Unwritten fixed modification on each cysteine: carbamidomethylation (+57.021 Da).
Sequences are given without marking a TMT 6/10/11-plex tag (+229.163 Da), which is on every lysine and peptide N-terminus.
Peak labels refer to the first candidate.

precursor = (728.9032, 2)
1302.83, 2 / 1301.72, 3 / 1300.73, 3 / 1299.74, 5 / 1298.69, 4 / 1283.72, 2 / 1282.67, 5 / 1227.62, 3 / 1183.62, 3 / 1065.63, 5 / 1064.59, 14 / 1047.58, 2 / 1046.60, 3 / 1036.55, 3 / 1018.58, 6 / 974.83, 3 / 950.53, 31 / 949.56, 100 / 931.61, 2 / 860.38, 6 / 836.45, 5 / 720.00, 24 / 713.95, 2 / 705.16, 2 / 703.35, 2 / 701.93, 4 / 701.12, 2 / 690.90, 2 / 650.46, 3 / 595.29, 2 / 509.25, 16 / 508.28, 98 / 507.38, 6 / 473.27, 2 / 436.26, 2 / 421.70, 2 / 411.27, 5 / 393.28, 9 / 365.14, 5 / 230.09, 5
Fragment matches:
- y4, 508.28
- y8, 950.53
- y9 +N, 1064.59
- b1 +Y, 393.28
- b2 +N, 507.38
- b5 +SQ[Deamidated]L, 836.45
- b6 +L, 949.56
- b7 +S, 1036.55
- b8 +F, 1183.62
- b9 +V, 1282.67
- y9-H2O, 1046.60
- b6-H2O, 931.61
- b7-H2O, 1018.58
- a1, 365.14
- precursor-H2O^2, 720.00
- y4 M+1, 509.25
- y9 M+1, 1065.63
- b9 M+1, 1283.72
Likeliest peptide: YNSQ[Deamidated]LLSFVR [weak, 40%]; else YN[Deamidated]SQLLSFVR [very weak, 10%]; else other [weak, 50%]
These differ only in where the modification sits.
Measured neutral mass: 1455.792 Da

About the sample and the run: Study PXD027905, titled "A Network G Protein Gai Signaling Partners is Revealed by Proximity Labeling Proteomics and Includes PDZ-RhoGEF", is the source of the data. Species: Homo sapiens. Reduction with DTT, chloroacetamide alkylation, trypsin digestion, C18 desalting, TMT10plex labeling, pooled, high-pH reversed-phase fractionation into 8 fractions; nano-LC C18 50 cm, Orbitrap Fusion, multinotch SPS-MS3 quantitation. Proteins were digested with trypsin. These are CID spectra acquired on Orbitrap Fusion. MS2 resolution: low (0.5 m/z tolerance).